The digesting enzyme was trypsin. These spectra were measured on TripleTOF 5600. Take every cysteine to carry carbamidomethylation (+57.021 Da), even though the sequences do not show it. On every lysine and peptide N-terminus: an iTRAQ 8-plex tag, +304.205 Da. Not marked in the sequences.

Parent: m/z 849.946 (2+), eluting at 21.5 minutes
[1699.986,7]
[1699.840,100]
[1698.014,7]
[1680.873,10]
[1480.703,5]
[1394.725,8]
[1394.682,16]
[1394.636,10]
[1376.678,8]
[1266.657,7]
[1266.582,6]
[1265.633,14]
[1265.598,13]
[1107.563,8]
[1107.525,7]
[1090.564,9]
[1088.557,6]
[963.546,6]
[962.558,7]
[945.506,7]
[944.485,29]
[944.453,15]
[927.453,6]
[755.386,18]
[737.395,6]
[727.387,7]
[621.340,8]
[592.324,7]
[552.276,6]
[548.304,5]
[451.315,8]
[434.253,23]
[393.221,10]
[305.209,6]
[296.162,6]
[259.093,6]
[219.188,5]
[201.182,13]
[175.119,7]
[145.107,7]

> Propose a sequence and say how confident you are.
* EGTYPPEVEAFR, probability 99%

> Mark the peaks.
175.119 y1
393.221 y3
621.340 y5
944.485 y8
1107.563 y9
1265.633 y11
434.253 b1
592.324 b3
755.386 b4
927.453 y8-NH3
727.387 a4